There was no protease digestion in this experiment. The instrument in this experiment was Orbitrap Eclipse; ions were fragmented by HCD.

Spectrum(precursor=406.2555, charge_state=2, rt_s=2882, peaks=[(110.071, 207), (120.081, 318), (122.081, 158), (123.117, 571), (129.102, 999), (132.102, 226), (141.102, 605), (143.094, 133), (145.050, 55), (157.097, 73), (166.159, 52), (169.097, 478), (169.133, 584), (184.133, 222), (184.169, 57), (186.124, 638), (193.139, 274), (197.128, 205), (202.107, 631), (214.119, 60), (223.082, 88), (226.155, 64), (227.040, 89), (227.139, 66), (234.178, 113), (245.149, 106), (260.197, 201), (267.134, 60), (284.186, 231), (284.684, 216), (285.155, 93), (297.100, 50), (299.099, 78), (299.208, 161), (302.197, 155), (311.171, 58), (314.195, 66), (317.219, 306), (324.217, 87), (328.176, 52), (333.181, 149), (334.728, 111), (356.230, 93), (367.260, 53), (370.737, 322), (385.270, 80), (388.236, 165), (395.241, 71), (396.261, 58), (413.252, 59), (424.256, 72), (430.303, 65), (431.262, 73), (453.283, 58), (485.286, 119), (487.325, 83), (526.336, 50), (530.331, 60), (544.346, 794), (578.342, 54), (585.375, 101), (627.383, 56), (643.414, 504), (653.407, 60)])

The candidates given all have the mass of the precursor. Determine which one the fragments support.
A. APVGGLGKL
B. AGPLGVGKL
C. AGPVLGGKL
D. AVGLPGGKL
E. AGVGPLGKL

Answer: A
Matched b and y fragment ions: 9 for A, 4 for B, 5 for C, 4 for D and 6 for E.

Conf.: 0.99
Annotation: 132.102 -> y1, 141.102 -> a2, 169.097 -> b2, 214.119 -> int. VGG, 260.197 -> y2, 285.155 -> int. GGLG, 299.208 -> y3-H2O, 311.171 -> int. PVGG, 317.219 -> y3, 356.230 -> int. GLGK, 370.737 -> y8²⁺, 424.256 -> int. PVGGL, 430.303 -> y4, 487.325 -> y5, 544.346 -> y6, 643.414 -> y7